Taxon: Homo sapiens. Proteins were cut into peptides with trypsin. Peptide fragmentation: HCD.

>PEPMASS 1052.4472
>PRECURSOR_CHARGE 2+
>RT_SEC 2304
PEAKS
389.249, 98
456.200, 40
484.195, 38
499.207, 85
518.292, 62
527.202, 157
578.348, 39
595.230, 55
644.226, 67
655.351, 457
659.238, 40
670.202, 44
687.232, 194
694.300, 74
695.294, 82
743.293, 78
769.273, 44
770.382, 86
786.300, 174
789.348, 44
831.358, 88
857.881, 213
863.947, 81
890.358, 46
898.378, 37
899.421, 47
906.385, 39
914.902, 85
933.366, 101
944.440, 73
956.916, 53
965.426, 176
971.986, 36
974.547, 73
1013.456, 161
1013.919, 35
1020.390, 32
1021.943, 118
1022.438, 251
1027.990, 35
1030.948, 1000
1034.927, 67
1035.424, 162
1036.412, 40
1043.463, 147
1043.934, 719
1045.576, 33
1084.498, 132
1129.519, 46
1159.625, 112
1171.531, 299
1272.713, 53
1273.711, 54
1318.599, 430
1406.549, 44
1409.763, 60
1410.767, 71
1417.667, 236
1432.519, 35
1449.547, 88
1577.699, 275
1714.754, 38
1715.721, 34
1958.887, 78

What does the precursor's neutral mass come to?
The calculation (m/z − 1.00728) × 2 returns 2102.880 Da.

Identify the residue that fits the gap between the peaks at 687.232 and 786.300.
For a gap of 99.068, the match is valine (V), with residue mass 99.068.

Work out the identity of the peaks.
y3 389.249 | y4 518.292 | y5 655.351 | y6 770.382 | y7 899.421 | y8 1013.456 | y9 1084.498 | y10 1171.531 | y11 1318.599 | y12 1417.667 | y13 1577.699 | y13++ 789.348 | y14 1714.754 | y14++ 857.881 | y15++ 914.902 | y16++ 965.426 | b4 527.202 | b5 687.232 | b6 786.300 | b7 933.366 | b8 1020.390 | b12 1449.547 | y15-NH3++ 906.385 | y16-NH3++ 956.916 | b5-NH3 670.202 | b6-NH3 769.273 | b12-NH3 1432.519 | a4 499.207 | a5 659.238 | p-NH3++ 1043.934

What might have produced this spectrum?
[Carbamyl]-MTNHC[Carbamidomethyl]VFSANEDHETIR, near certain

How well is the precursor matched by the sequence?
Error in ppm: -4.7 (calculated m/z 1052.4522).

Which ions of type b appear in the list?
b4, b5, b6, b7, b8 and b12.

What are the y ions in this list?
y3, y4, y5, y6, y7, y8, y9, y10, y11, y12, y13, y14, y15 and y16.